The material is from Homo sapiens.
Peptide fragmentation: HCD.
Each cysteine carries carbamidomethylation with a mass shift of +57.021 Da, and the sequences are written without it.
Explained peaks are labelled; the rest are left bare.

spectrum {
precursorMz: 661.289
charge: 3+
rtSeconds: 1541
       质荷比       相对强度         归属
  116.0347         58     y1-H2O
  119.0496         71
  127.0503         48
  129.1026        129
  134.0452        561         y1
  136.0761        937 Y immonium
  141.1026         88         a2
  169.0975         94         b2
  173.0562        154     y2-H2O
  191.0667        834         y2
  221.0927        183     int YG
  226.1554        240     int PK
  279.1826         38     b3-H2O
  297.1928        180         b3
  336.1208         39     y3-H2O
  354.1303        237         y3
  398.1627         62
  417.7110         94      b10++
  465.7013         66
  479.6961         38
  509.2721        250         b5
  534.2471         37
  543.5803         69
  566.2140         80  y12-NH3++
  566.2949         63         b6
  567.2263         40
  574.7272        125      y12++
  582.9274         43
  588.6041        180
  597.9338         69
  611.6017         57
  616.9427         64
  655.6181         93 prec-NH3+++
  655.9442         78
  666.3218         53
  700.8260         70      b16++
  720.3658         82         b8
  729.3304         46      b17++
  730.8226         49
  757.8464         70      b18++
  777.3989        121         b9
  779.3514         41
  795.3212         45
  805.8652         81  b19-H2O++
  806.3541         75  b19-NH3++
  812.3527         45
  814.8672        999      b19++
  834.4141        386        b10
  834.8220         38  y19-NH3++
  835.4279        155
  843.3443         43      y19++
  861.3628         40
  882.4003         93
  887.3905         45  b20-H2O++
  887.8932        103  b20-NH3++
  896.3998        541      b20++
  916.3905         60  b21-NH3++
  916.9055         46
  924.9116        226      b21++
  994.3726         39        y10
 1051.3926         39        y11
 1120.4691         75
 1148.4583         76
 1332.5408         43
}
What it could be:
1. APKPDGPGGGPGGSHMGGNYGD | very strong, 99%
PTMs: none
Elemental formula: C82H120N26O30S
Monoisotopic mass: 1980.8384 Da
Protein: RNA-binding protein FUS (FUS, P35637)
Location: 449-470
Protein's organism: Homo sapiens
Neutral mass: 1980.845 Da
Order not fixed by the main ion series: A1-P2, P4-D5, P7-G8, G13-M16